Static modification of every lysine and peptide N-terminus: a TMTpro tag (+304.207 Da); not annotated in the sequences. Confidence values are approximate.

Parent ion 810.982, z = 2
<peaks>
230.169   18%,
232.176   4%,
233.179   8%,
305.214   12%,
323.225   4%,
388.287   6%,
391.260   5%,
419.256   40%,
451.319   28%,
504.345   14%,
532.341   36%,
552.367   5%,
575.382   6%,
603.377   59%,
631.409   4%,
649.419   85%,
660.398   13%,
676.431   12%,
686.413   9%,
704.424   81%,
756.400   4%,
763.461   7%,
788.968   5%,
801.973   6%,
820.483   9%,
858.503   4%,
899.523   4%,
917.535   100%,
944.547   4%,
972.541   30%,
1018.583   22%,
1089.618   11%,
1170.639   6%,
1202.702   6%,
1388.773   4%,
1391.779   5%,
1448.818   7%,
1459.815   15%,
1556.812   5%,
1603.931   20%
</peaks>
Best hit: NLATPGNPTK, firm
Modifications: only the fixed ones
Molecular formula: C59[13C]14H123N15[15N]4O21
Calculated monoisotopic mass: 1619.9492 Da
Bonds covered: 9 of 9
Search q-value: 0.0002
From protein: ADP-ribosylhydrolase like 1 (Adprhl1, A0A0N4SVK8)
Location: 1530-1539
What each peak is:
305.214,whole tag
391.260,a1
419.256,b1
451.319,y1
504.345,a2
532.341,b2
552.367,y2
575.382,a3
603.377,b3
631.409,y3-18
649.419,y3
676.431,a4
686.413,b4-18
704.424,b4
763.461,y4
801.973,parent-18^2
820.483,y5
858.503,b6
899.523,y6-18
917.535,y6
944.547,a7
972.541,b7
1018.583,y7
1089.618,y8
1170.639,b9
1202.702,y9

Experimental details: The analysed material came from Mus musculus. The sample: strain: C57BL/6J; genotype: wild type; mixed in run: ages 6, 15, 24 and 30 months. Digestion of the proteins employed trypsin. Acquired on Orbitrap Fusion Lumos.